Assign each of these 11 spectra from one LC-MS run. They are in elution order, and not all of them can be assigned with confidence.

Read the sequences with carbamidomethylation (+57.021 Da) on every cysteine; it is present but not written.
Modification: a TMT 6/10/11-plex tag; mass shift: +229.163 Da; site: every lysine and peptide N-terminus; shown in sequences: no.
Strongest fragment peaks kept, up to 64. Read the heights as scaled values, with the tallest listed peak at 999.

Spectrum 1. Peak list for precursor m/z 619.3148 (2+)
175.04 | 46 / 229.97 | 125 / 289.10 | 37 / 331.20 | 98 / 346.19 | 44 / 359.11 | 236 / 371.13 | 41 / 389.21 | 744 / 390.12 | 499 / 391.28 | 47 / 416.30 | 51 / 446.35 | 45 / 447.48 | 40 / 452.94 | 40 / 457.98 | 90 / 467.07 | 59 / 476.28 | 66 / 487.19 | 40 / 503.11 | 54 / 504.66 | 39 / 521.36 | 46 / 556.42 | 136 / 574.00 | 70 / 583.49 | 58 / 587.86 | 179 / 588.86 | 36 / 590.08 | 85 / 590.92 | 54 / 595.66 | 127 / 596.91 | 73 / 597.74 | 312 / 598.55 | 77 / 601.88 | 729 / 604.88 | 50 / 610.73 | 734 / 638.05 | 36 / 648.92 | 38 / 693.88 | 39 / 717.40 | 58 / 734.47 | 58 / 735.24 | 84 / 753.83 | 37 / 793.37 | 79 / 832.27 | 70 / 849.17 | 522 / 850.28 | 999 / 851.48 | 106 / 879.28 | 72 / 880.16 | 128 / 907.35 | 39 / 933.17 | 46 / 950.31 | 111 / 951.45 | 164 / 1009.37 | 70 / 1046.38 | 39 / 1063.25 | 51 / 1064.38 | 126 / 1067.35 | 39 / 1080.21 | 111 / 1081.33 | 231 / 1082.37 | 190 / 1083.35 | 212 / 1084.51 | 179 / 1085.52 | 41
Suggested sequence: no confident match

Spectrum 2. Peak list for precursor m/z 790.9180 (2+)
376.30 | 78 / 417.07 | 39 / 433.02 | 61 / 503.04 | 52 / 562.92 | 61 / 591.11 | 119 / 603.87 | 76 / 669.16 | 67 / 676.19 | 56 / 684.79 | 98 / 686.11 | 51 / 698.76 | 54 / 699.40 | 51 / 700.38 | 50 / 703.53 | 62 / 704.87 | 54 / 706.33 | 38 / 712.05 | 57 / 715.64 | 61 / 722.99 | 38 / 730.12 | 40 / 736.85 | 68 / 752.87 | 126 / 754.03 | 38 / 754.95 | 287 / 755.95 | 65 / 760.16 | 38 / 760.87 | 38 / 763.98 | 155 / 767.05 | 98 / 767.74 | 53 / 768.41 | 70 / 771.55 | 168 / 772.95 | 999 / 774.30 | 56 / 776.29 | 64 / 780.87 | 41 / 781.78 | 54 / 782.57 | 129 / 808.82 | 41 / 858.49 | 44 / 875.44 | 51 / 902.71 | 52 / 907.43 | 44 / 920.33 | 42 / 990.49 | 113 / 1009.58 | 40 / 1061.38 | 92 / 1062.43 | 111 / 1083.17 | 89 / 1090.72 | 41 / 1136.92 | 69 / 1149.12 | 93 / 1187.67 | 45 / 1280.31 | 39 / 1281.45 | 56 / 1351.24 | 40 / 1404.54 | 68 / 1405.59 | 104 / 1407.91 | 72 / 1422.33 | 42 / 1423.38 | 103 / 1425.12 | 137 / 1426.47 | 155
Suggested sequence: AGSSEQSNASGK (confidence 70%)
Peaks accounted for: 376.30: y1+ | 591.11: y4+ | 771.55: b6-H2O+ | 858.49: b7-H2O+ | 990.49: b8+ | 1061.38: b9+ | 1187.67: b11-H2O+

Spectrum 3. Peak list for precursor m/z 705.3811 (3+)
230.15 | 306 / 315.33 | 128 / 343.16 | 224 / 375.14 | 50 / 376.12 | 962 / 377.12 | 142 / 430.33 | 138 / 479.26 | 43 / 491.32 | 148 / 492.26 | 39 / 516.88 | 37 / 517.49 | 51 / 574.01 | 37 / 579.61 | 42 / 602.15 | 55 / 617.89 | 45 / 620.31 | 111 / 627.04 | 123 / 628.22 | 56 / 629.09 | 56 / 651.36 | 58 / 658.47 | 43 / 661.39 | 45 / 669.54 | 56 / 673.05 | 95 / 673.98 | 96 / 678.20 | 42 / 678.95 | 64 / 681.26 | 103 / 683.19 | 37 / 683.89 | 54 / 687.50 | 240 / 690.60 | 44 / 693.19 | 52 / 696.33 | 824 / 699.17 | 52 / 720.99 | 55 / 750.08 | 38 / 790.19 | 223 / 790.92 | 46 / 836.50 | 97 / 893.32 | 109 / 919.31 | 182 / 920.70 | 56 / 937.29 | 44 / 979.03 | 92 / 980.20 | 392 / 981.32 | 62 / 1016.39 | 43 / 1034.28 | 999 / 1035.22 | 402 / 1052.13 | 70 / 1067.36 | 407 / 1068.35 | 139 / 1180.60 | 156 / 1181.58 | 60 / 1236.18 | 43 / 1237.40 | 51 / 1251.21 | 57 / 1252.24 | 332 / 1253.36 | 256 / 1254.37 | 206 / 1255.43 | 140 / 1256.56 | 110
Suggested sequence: unknown

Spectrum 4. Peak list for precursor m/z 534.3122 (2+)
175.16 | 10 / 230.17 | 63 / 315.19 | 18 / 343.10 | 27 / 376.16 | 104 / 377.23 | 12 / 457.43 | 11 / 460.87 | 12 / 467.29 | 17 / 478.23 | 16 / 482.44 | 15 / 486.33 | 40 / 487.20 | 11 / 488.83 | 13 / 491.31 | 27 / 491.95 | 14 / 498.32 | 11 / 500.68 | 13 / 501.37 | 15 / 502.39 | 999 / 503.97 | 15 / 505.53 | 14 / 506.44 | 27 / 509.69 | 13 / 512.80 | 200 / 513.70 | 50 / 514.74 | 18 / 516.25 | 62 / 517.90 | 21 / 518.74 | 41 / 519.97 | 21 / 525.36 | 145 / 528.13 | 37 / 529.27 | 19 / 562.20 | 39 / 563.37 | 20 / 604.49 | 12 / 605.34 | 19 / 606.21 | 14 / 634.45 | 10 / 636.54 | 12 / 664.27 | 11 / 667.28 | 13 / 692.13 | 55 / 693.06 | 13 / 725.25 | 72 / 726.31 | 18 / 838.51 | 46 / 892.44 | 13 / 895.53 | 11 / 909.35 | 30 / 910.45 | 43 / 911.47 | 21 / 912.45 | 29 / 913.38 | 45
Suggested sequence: unassigned

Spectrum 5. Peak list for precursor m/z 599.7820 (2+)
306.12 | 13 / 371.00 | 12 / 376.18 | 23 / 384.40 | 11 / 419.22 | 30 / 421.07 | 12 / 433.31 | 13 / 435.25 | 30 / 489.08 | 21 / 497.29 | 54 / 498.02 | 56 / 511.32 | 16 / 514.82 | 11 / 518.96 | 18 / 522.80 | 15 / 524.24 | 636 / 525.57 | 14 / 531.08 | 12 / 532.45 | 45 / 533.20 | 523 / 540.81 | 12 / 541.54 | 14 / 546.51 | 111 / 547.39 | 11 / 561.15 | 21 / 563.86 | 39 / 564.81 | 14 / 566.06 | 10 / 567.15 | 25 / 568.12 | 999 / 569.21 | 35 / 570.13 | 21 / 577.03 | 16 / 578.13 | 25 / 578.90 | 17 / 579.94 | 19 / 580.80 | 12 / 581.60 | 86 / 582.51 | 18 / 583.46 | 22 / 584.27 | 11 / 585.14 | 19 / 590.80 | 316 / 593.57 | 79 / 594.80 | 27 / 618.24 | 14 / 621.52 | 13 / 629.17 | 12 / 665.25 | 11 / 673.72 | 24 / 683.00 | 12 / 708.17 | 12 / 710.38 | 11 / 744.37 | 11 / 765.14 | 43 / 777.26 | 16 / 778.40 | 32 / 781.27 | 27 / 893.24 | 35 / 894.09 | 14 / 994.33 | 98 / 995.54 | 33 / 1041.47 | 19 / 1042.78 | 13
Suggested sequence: no peptide assigned

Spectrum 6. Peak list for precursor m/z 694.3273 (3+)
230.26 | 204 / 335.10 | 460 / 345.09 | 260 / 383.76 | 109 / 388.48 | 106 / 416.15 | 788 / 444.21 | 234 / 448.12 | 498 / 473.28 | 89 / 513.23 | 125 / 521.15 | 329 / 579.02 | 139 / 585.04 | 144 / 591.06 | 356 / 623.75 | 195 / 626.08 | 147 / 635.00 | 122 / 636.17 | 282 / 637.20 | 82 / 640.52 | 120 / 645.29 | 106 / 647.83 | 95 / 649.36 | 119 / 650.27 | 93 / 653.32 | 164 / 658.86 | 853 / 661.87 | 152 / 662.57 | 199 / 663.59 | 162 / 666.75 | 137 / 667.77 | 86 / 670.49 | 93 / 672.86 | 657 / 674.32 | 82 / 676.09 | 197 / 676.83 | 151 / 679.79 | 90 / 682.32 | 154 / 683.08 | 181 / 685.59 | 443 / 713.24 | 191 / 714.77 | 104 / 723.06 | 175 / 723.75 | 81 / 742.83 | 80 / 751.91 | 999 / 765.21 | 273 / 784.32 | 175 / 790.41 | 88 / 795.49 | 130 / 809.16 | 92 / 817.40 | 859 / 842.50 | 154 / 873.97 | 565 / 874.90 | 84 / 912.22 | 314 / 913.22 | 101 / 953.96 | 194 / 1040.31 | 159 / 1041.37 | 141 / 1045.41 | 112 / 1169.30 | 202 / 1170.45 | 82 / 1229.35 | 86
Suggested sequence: GPELSAQEQM[Oxidation]EGMLCR (confidence 99%)
Share of listed intensity explained: 51%; Backbone bonds with an ion: 12 of 15; Protein: Spectrin beta chain (Sptbn2, Q68FG2)
Peaks accounted for: 335.10: y2+ | 448.12: y3+ | 513.23: b3+ | 521.15: b8++ or y8++ | 579.02: y4+ | 585.04: y9++ or b9++ | 636.17: y5+ | 637.20: y5+ M+1 | 649.36: y10++ | 658.86: b10++ | 713.24: b5+ | 723.75: b11++ | 742.83: b12-H2O++ | 751.91: b12++ | 765.21: y6+ | 784.32: b6+ | 817.40: b13++ | 873.97: b14++ | 912.22: y7+ | 913.22: y7+ M+1 | 953.96: b15++ | 1040.31: y8+ | 1169.30: y9+ | 1170.45: y9+ M+1

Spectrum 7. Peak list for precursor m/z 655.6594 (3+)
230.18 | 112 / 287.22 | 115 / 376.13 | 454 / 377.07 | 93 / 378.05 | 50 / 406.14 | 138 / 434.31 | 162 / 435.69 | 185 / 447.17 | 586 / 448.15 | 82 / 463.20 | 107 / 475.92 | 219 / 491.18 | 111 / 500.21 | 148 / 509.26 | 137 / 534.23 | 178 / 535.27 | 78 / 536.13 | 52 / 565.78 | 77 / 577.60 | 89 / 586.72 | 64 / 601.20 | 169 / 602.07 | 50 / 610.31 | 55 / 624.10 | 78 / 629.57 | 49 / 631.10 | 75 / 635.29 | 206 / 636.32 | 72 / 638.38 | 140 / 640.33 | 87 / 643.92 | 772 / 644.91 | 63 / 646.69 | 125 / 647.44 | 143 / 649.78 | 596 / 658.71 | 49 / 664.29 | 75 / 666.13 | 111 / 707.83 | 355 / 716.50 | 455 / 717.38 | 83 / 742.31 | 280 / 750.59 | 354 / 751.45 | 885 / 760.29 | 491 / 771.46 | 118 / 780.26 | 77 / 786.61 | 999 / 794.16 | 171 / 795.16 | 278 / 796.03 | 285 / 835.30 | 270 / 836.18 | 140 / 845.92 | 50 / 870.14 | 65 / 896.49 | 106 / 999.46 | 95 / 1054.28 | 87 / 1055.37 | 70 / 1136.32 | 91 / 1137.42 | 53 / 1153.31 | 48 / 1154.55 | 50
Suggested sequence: DNGDYPYFETSAK (confidence 90%)
Share of listed intensity explained: 40%; Backbone bonds with an ion: 9 of 12
Peaks accounted for: 230.18: b2++ | 376.13: y1+ | 377.07: y1+ M+1 | 447.17: y2+ | 448.15: y2+ M+1 | 534.23: y3+ | 535.27: y3+ M+1 | 586.72: y8++ | 601.20: b8++ | 631.10: b4+ | 635.29: y4+ | 636.32: y4+ M+1 | 649.78: prec-H2O+++ | 658.71: y9-H2O++ | 666.13: b9++ | 716.50: b10++ | 750.59: b11-H2O++ | 760.29: b11++ | 794.16: b5+ | 795.16: b12++ | 1054.28: b7+ | 1055.37: b7+ M+1 | 1154.55: y8-NH3+

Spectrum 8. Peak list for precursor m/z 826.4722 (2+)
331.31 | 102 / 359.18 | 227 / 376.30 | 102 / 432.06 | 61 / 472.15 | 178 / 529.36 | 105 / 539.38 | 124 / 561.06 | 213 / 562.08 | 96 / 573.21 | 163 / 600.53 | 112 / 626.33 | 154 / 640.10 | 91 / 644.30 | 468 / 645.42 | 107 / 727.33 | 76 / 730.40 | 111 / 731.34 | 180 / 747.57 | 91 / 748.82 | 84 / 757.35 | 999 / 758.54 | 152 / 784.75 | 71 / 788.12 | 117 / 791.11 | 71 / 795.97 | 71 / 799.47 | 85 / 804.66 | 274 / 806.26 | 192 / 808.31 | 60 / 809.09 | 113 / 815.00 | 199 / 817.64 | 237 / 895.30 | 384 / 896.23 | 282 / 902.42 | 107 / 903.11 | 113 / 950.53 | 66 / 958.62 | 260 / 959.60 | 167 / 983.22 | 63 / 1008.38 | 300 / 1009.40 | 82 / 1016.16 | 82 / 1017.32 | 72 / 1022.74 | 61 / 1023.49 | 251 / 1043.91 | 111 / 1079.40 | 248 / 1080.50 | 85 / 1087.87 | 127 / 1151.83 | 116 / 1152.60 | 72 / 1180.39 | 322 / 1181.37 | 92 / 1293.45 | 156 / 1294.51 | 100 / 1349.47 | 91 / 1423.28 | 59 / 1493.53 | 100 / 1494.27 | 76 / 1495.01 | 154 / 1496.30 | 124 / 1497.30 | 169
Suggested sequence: not identified

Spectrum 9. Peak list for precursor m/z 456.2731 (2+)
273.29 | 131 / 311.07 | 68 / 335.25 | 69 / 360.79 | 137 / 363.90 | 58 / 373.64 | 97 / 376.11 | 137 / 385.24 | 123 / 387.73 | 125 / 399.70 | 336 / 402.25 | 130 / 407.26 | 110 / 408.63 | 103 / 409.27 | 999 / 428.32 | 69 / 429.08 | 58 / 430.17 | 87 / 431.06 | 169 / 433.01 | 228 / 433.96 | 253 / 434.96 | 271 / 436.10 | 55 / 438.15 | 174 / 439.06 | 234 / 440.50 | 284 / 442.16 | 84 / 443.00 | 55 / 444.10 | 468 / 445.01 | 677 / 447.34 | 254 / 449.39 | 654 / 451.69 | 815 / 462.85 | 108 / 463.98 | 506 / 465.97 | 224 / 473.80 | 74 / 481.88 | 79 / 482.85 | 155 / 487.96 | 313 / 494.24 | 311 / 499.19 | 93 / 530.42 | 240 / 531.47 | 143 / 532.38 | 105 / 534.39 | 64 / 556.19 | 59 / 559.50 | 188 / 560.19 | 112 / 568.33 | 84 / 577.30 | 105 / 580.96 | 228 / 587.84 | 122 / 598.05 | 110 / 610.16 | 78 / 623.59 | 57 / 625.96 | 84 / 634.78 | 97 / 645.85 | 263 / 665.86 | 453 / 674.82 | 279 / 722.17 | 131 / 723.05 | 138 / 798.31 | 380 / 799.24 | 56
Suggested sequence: unidentified

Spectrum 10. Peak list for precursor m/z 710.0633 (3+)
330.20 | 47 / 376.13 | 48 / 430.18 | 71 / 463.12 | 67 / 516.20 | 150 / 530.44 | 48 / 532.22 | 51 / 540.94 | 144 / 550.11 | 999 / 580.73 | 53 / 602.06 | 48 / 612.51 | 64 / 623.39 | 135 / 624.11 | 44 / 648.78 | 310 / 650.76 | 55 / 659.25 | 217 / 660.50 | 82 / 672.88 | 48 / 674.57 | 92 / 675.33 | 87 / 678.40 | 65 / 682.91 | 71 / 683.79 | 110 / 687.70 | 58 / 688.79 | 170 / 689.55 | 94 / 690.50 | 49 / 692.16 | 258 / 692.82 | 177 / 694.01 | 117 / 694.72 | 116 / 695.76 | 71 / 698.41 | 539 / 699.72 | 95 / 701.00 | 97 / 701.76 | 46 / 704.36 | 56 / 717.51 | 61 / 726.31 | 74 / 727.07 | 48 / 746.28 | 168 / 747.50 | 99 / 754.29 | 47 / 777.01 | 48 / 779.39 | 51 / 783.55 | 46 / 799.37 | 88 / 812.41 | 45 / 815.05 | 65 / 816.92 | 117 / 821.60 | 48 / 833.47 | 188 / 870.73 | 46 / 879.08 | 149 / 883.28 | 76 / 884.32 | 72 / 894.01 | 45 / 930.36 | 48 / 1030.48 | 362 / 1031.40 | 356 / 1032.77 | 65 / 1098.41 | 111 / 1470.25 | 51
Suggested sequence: SIPNLEM[Oxidation]PPASSPVSK (confidence 99%)
Share of listed intensity explained: 45%; Backbone bonds with an ion: 9 of 15
Peaks accounted for: 330.20: y4++ | 376.13: y1+ | 430.18: b2+ | 463.12: y2+ | 540.94: y9-H2O++ | 550.11: y9++ | 623.39: y10++ | 624.11: b4-NH3+ | 648.78: b10++ | 659.25: y4+ | 682.91: b11-H2O++ | 687.70: y11++ | 692.16: b11++ | 746.28: y5+ | 754.29: b5+ | 833.47: y6+ or b14++ | 883.28: b6+ | 1030.48: b7+ | 1098.41: y9+

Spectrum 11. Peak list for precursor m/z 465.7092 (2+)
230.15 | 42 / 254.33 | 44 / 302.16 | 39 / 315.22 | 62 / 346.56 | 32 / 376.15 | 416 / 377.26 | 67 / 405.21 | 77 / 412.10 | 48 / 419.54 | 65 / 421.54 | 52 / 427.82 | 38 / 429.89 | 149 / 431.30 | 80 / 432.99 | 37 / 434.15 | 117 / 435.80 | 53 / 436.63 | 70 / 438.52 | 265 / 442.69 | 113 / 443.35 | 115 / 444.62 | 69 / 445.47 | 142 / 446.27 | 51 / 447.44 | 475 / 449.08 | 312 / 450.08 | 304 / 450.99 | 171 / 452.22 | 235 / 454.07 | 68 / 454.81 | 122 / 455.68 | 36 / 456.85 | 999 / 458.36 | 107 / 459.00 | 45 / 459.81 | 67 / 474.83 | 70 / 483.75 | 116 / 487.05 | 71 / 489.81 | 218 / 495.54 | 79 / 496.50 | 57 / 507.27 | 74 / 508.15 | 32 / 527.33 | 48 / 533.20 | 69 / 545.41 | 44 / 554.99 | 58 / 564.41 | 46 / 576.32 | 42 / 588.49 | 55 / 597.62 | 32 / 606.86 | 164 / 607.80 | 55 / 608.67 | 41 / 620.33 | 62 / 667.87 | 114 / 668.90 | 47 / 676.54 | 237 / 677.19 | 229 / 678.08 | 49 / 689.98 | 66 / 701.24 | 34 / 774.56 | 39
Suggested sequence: unassigned

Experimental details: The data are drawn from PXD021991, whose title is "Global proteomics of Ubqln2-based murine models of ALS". Species in the dataset: Homo sapiens and Mus musculus. Sample conditions: material: hippocampus; tmt channels: Ubqln2 knockout and wild type littermates mixed; method: TMT10-plex SPS-MS3, Orbitrap Fusion; fraction: 11. The digest was prepared with trypsin. Ions fragmented via CID. Fragments were measured at unit resolution, so match them within 0.5 m/z.